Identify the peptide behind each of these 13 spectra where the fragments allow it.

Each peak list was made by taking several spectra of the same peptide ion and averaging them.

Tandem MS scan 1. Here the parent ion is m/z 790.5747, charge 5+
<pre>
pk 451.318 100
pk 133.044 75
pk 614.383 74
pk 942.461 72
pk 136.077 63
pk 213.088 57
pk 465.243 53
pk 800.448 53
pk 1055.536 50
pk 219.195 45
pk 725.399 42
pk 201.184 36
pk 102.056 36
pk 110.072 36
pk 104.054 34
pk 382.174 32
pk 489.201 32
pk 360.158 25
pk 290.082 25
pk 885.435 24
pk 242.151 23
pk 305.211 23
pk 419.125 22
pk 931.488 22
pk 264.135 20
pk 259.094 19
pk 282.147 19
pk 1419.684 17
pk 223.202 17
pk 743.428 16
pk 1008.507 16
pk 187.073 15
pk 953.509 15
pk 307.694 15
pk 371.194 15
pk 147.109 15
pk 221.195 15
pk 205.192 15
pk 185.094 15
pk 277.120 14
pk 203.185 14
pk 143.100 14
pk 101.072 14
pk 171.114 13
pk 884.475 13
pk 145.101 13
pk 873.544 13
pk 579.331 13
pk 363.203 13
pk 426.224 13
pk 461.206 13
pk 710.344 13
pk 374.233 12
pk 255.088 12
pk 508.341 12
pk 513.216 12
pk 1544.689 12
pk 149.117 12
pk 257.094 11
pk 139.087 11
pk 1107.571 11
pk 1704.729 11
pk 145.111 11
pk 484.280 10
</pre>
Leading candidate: (+304.21)-C(+57.02)IFC(+57.02)GLC(+57.02)EEAC(+57.02)PTTAIQLTPDFEMGEYK(+304.21)
Posterior probability: 0.90
What each peak is:
451.32  y1
614.38  y2
307.69  y2++
743.43  y3
800.45  y4
931.49  y5
1419.68  y9
710.34  y9++
465.24  b1
725.40  b3
885.44  b4
942.46  b5
1055.54  b6
1544.69  b10
1704.73  b11
171.11  internal GL
185.09  internal PD-CO
187.07  internal GE
213.09  internal PD
242.15  internal IQ
259.09  internal EE
277.12  internal FE
290.08  internal C(+57.02)E
360.16  internal PDF
371.19  internal PTTA
419.13  internal C(+57.02)EE
461.21  internal TPDF
484.28  internal PTTAI
489.20  internal PDFE
101.07  imm. Q
102.06  imm. E
104.05  imm. M
133.04  imm. C(cam)
136.08  imm. Y
305.21  whole tag

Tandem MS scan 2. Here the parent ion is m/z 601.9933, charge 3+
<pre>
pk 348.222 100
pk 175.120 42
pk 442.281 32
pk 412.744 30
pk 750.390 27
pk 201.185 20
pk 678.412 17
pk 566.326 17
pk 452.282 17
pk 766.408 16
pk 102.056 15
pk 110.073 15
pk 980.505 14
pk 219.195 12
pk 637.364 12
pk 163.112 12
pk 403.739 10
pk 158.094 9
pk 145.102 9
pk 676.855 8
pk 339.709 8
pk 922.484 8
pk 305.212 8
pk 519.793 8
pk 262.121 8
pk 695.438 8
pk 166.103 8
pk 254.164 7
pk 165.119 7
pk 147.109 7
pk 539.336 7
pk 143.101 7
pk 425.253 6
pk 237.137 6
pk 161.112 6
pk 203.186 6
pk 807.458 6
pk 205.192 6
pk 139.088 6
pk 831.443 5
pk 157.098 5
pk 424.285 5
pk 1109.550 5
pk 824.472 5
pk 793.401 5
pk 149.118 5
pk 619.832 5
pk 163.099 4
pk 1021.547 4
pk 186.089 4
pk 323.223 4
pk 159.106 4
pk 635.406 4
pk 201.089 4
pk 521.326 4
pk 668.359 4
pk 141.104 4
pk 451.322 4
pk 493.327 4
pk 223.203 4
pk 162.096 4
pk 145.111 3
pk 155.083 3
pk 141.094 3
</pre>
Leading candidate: (+304.21)-FNAEVDEPRPGLR
Posterior probability: 0.99
What each peak is:
175.12  y1
442.28  y4
695.44  y6
348.22  y6++
824.47  y7
412.74  y7++
519.79  y9++
619.83  y11++
676.86  y12++
452.28  b1
566.33  b2
637.36  b3
766.41  b4
980.51  b6
1109.55  b7
158.09  y1-NH3
425.25  y4-NH3
678.41  y6-NH3
339.71  y6-NH3++
807.46  y7-NH3
403.74  y7-H2O++
922.48  y8-NH3
1021.55  y9-NH3
750.39  b11-NH3++
424.29  a1
155.08  internal PG
186.09  internal NA
201.09  internal AE
254.16  internal PR
521.33  internal PRPGL
102.06  imm. E
305.21  whole tag

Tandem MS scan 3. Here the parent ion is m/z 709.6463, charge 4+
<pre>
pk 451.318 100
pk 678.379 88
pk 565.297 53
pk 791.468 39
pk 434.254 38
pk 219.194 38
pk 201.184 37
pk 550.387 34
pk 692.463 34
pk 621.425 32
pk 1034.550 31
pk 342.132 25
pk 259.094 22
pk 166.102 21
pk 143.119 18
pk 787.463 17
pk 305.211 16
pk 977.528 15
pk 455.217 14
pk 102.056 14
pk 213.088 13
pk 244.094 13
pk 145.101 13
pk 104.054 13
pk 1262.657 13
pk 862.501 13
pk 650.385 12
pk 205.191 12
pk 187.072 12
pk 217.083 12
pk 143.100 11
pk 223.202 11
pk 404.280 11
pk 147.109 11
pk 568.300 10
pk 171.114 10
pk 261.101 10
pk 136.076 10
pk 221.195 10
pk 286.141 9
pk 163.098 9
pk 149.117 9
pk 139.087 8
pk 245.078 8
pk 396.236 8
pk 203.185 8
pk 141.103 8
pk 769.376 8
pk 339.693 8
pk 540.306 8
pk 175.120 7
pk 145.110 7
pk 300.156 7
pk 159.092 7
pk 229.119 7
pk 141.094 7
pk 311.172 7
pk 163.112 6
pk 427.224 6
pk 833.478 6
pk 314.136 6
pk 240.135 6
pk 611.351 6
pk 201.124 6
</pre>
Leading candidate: (+304.21)-EMLIADGIDPNELLN(+0.98)SLAAVK(+304.21)
Posterior probability: 0.50
Other candidates: (+304.21)-EMLIADGIDPN(+0.98)ELLNSLAAVK(+304.21), 0.50
The site of the modification is ambiguous.
What each peak is for the leading candidate:
451.32  y1
550.39  y2
621.43  y3
692.46  y4
787.46  y12++
540.31  y18++++
434.25  b1
565.30  b2
678.38  b3
791.47  b4
862.50  b5
977.53  b6
1034.55  b7
1262.66  b9
650.39  a3
143.12  internal GI-CO
171.11  internal GI
187.07  internal AD
201.12  internal SL
213.09  internal DP
229.12  internal ID
244.09  internal NE
286.14  internal DGI
300.16  internal IAD
102.06  imm. E
104.05  imm. M
305.21  whole tag

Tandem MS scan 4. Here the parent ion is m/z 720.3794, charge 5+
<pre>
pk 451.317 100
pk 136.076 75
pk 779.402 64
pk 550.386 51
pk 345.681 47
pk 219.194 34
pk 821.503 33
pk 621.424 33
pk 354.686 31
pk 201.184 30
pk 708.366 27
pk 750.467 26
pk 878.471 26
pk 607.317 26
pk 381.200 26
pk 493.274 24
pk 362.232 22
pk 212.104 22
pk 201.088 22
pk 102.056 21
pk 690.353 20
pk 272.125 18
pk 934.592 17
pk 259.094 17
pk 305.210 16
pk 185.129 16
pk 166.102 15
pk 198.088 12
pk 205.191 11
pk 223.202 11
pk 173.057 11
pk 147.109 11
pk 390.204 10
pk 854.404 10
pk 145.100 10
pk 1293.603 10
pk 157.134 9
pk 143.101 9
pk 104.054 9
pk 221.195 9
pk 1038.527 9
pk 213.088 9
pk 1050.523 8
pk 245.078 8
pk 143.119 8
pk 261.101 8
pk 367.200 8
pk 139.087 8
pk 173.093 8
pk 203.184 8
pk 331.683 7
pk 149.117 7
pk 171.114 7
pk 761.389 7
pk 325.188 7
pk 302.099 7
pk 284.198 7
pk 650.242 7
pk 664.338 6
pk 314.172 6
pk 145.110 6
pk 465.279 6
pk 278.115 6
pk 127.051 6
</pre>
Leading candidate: (+304.21)-GMNTAVGDEGGYAPNLGSNAEALAVIAEAVK(+304.21)
Posterior probability: 0.90
What each peak is:
451.32  y1
550.39  y2
621.42  y3
750.47  y4
821.50  y5
934.59  y6
362.23  b1
493.27  b2
607.32  b3
708.37  b4
779.40  b5
878.47  b6
1050.52  b8
1293.60  b11
690.35  b4-H2O
761.39  b5-H2O
465.28  a2
143.12  internal AV-CO
145.10  internal TA-CO
157.13  internal AL-CO
171.11  internal AV
173.06  internal GD
173.09  internal TA
185.13  internal AL
201.09  internal AE
212.10  internal PN
245.08  internal DE
272.13  internal VGD
278.12  internal GGY
284.20  internal LAV
302.10  internal GDE
314.17  internal EAL
325.19  internal PNL
102.06  imm. E
104.05  imm. M
136.08  imm. Y
305.21  whole tag

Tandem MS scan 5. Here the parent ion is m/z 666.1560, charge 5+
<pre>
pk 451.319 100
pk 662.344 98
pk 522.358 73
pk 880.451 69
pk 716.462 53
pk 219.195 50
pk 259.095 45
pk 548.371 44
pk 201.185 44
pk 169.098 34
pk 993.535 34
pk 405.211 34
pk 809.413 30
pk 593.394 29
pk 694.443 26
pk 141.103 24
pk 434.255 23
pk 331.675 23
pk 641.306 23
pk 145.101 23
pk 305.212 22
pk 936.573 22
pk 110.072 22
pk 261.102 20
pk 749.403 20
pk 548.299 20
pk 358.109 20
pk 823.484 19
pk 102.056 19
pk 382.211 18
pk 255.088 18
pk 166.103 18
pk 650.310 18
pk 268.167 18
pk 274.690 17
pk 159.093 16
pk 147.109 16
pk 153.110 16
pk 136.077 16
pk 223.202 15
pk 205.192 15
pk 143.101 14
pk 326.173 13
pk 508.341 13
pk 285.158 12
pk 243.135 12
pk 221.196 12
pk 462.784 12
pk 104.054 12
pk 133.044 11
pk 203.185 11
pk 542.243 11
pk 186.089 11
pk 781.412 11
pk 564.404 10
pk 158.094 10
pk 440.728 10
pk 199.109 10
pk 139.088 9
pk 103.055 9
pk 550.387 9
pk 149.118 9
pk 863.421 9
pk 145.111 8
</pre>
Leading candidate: (+304.21)-ENNFALPAVNC(+57.02)VGTDSINAVLETAAK(+304.21)
Posterior probability: 0.90
What each peak is:
451.32  y1
522.36  y2
593.39  y3
694.44  y4
823.48  y5
936.57  y6
434.26  b1
548.30  b2
662.34  b3
809.41  b4
880.45  b5
993.54  b6
863.42  b5-NH3
781.41  a4
268.17  internal PAV
285.16  internal AVN
382.21  internal PAVN
542.24  internal PAVNC(+57.02)
641.31  internal PAVNC(+57.02)V
102.06  imm. E
133.04  imm. C(cam)
305.21  whole tag

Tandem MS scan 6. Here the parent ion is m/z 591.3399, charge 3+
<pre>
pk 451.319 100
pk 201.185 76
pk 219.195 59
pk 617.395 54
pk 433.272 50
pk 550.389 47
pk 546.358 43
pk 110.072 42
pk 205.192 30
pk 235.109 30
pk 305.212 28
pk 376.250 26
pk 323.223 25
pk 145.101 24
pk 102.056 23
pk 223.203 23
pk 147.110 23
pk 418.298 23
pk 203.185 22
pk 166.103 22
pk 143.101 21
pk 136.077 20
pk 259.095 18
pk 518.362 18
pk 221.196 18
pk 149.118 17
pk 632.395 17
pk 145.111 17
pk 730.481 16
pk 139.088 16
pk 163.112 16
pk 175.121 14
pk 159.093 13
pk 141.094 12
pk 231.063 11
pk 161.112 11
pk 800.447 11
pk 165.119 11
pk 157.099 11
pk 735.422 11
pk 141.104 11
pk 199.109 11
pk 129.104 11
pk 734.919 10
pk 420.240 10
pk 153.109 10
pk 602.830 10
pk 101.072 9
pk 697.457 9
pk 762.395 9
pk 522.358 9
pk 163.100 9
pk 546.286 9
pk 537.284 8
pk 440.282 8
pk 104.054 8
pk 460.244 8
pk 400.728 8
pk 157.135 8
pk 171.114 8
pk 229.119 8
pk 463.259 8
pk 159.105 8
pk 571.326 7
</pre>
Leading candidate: (+304.21)-AGIALN(+0.98)DN(+0.98)FVK(+304.21)
Posterior probability: 0.99
What each peak is:
451.32  y1
550.39  y2
697.46  y3
376.25  b1
433.27  b2
546.36  b3
617.40  b4
730.48  b5
518.36  a3
305.21  whole tag

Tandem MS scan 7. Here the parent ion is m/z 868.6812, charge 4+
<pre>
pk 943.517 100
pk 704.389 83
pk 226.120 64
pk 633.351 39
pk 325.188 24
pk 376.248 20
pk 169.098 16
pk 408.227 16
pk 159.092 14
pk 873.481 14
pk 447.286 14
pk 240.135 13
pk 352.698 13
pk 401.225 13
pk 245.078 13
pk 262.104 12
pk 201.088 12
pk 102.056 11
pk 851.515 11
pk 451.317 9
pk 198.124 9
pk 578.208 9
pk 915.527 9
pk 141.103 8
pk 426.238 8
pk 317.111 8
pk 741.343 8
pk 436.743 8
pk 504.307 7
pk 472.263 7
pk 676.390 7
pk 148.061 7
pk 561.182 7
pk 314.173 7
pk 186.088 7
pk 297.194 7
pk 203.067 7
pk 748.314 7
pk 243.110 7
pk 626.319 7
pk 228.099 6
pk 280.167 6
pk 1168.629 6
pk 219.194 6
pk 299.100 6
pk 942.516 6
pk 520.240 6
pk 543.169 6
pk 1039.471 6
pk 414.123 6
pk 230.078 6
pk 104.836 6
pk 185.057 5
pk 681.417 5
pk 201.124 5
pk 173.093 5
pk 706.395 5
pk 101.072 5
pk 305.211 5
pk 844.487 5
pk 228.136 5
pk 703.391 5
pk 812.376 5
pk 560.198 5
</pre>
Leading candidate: (+304.21)-AAGEAPAAPQVTAEDASASLAELLNAGLGGSDNE
Posterior probability: 0.90
What each peak is:
148.06  y1
262.10  y2
578.21  y6
748.31  y8
376.25  b1
447.29  b2
504.31  b3
633.35  b4
704.39  b5
943.52  b8
1168.63  b10
245.08  y2-NH3
560.20  y6-H2O
561.18  y6-NH3
676.39  a5
915.53  a8
141.10  internal AP-CO
169.10  internal AP
173.09  internal TA
185.06  internal SD-H2O
186.09  internal NA
198.12  internal PQ-CO
201.09  internal EA
201.12  internal VT
203.07  internal SD
226.12  internal PQ
228.14  internal QV
230.08  internal DN
240.14  internal APA
243.11  internal NAG
299.10  internal SDN-H2O
314.17  internal LAE
317.11  internal SDN
325.19  internal PQV
426.24  internal PQVT
626.32  internal PQVTAE
101.07  imm. Q
102.06  imm. E
305.21  whole tag

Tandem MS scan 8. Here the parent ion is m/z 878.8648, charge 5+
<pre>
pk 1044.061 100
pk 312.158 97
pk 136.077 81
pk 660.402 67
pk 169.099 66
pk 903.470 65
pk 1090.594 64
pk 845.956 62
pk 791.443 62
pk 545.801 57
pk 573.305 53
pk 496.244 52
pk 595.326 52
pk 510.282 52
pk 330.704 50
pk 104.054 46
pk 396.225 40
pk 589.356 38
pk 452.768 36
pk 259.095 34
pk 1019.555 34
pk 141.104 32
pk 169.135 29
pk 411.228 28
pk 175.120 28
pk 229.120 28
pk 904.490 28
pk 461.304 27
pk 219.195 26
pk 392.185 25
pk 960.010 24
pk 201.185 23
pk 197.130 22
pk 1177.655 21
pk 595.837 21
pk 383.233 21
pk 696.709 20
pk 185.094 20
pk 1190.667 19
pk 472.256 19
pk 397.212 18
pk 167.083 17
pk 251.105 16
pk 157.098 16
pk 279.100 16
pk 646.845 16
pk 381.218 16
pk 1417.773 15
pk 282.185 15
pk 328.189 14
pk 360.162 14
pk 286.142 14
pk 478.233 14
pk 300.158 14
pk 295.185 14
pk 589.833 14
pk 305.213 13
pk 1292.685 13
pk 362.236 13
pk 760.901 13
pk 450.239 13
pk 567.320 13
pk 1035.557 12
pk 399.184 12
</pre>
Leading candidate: (+304.21)-GVQAMLDAVIDYLPSP(+15.99)VDVPAIN(+0.98)GILDDGK(+304.21)DTPAER
Posterior probability: 0.45
Other candidates: (+304.21)-GVQAMLDAVIDYLP(+15.99)SPVDVPAIN(+0.98)GILDDGK(+304.21)DTPAER, 0.45
The site of the modification is ambiguous.
What each peak is for the leading candidate:
175.12  y1
472.26  y4
573.31  y5
1177.66  y8
1292.69  y9
646.85  y9++
760.90  y11++
845.96  y13++
903.47  y14++
960.01  y15++
1044.06  y17++
362.24  b1
461.30  b2
660.40  b4
791.44  b5
1019.56  b7
1090.59  b8
1417.77  b11
141.10  internal PA-CO
157.10  internal PS-CO
167.08  internal PS-H2O
169.10  internal PA
169.14  internal VP-CO
185.09  internal PS
197.13  internal VP
229.12  internal LD
251.11  internal DY-CO
279.10  internal DY
282.19  internal PAI
286.14  internal DAV
300.16  internal LDA
312.16  internal DVP
328.19  internal VID
360.16  internal MLD
392.19  internal IDY
397.21  internal PSP(+15.99)V
399.18  internal TPAE
411.23  internal LPSP(+15.99)
567.32  internal PAIN(+0.98)GI
104.05  imm. M
136.08  imm. Y
305.21  whole tag

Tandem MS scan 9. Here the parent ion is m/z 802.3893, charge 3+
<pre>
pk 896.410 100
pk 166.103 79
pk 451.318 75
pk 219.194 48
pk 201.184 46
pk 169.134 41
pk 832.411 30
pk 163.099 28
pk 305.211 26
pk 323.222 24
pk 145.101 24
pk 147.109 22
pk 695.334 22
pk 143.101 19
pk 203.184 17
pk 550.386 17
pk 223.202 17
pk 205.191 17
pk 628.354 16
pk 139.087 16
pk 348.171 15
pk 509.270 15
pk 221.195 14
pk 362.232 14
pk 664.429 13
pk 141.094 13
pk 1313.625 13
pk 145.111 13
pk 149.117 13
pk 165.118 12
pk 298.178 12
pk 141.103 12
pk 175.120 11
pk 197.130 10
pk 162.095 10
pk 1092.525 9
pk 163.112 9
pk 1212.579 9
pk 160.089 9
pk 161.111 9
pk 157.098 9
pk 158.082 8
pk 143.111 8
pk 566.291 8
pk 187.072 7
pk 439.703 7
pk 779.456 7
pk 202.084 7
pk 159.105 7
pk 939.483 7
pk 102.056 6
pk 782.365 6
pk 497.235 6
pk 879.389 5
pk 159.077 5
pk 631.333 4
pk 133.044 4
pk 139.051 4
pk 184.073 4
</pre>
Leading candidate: (+304.21)-GM(+15.99)GESNPVTGN(+0.98)TC(+57.02)DNVK(+304.21)
Posterior probability: 0.99
What each peak is:
451.32  y1
550.39  y2
664.43  y3
779.46  y4
939.48  y5
1212.58  y8
1313.63  y9
362.23  b1
509.27  b2
566.29  b3
695.33  b4
782.37  b5
896.41  b6
1092.53  b8
631.33  b4-CH4SO
832.41  b6-CH4SO
879.39  b6-NH3
298.18  internal PVT
102.06  imm. E
133.04  imm. C(cam)
305.21  whole tag

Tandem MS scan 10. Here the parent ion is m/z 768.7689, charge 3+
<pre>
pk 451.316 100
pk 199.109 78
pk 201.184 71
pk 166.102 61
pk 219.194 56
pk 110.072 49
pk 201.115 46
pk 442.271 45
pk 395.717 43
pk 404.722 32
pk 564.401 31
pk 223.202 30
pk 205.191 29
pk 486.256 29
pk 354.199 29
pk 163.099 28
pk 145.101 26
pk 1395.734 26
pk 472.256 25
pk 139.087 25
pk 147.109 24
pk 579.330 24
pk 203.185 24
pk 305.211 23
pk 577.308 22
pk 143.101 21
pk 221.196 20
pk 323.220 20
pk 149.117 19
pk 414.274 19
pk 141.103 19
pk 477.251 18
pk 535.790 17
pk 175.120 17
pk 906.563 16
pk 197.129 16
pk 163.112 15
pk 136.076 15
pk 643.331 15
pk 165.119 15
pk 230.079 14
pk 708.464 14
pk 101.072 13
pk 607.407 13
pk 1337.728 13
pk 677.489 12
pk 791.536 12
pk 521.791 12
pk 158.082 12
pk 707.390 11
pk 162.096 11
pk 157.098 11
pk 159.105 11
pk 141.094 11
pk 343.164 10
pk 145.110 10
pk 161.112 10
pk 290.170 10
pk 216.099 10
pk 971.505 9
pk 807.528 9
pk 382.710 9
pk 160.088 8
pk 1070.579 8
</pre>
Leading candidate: (+304.21)-HHQTYVTNLN(+0.98)NLIK(+304.21)
Posterior probability: 0.85
Other candidates: (+304.21)-HHQTYVTNLNN(+0.98)LIK(+304.21), 0.10
The site of the modification is ambiguous.
What each peak is for the leading candidate:
451.32  y1
564.40  y2
677.49  y3
791.54  y4
906.56  y5
442.27  b1
579.33  b2
290.17  b2++
707.39  b3
354.20  b3++
404.72  b4++
971.51  b5
486.26  b5++
1070.58  b6
535.79  b6++
643.33  b8++
395.72  b4-H2O++
477.25  b5-H2O++
577.31  b7-H2O++
414.27  a1
343.16  internal NLN(+0.98)
101.07  imm. Q
110.07  imm. H
136.08  imm. Y
305.21  whole tag

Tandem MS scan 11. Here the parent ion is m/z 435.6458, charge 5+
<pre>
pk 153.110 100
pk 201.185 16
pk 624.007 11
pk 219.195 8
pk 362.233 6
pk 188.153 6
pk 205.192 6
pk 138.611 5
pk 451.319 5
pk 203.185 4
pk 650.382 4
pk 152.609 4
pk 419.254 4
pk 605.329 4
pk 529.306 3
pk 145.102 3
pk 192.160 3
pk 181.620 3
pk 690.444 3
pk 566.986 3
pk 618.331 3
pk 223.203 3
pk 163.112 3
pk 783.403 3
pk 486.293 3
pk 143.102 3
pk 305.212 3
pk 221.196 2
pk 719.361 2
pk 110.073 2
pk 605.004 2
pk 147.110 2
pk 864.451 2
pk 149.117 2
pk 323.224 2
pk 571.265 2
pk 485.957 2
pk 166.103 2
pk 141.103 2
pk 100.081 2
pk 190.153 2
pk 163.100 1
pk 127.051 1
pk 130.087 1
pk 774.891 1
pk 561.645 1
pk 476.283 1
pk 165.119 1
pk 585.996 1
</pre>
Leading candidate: (+304.21)-GGGNERPQNNRPAAK(+304.21)
Posterior probability: 0.90
What each peak is:
451.32  y1
690.44  y4
650.38  y9++
485.96  y10+++
566.99  y12+++
586.00  y13+++
605.00  y14+++
362.23  b1
419.25  b2
476.28  b3
719.36  b5
529.31  y7-NH3++
305.21  whole tag
486.29  y10+++ 13C
605.33  y14+++ 13C

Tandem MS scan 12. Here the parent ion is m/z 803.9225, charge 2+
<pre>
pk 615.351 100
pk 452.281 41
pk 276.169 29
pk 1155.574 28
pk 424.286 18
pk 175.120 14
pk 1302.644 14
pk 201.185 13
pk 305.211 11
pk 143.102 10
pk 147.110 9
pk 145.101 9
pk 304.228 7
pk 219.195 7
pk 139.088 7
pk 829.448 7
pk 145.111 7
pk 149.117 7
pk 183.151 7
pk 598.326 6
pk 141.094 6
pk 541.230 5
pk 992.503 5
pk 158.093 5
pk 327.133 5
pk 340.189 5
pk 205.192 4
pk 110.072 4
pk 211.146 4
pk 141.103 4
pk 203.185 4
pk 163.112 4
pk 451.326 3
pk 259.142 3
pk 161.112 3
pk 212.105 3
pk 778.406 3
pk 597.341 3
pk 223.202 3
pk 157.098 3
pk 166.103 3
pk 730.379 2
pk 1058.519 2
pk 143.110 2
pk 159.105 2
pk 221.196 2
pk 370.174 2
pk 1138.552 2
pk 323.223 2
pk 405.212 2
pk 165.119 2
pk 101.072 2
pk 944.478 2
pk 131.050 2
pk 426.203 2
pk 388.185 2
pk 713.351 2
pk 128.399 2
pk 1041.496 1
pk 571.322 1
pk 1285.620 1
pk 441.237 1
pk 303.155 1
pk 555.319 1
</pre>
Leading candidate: (+304.21)-FPNDVDPIETR
Posterior probability: 0.99
What each peak is:
175.12  y1
276.17  y2
405.21  y3
615.35  y5
730.38  y6
829.45  y7
944.48  y8
1058.52  y9
1155.57  y10
452.28  b1
778.41  b4
992.50  b6
158.09  y1-NH3
259.14  y2-NH3
388.19  y3-NH3
597.34  y5-H2O
598.33  y5-NH3
713.35  y6-NH3
1041.50  y9-NH3
1138.55  y10-NH3
424.29  a1
183.15  internal PI-CO
211.15  internal PI
212.11  internal PN
327.13  internal PND
340.19  internal PIE
426.20  internal PNDV
441.24  internal PIET
541.23  internal PNDVD
305.21  whole tag

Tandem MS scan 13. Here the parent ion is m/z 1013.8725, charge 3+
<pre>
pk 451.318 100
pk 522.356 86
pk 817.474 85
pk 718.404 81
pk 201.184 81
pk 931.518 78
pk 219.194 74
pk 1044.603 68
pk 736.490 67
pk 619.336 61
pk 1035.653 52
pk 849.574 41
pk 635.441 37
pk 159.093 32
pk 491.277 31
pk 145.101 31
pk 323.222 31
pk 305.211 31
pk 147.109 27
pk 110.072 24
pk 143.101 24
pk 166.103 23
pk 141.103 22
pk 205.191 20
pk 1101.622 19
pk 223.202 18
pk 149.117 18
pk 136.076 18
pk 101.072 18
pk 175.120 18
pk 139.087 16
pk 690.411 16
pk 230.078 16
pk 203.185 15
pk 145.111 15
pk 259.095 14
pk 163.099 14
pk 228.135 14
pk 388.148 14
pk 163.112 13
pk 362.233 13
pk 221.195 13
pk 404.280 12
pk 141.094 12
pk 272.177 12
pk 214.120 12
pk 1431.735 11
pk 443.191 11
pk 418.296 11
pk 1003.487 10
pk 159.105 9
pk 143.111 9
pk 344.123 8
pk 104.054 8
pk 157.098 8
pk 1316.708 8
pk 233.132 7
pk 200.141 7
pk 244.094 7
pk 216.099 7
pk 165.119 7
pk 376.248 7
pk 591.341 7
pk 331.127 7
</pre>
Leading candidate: (+304.21)-GEQVVNIGSQDMNDNVWLTLAK(+304.21)
Posterior probability: 0.99
What each peak is:
451.32  y1
522.36  y2
635.44  y3
736.49  y4
849.57  y5
1035.65  y6
362.23  b1
491.28  b2
619.34  b3
718.40  b4
817.47  b5
931.52  b6
1044.60  b7
1101.62  b8
1316.71  b10
1431.74  b11
591.34  a3
690.41  a4
200.14  internal QV-CO
214.12  internal VN
216.10  internal SQ
228.14  internal QV
230.08  internal ND
244.09  internal QD
331.13  internal SQD
344.12  internal NDN
388.15  internal GSQD
443.19  internal NDNV
101.07  imm. Q
104.05  imm. M
159.09  imm. W
305.21  whole tag

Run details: The sample material stems from Escherichia coli. Peptide fragmentation: HCD.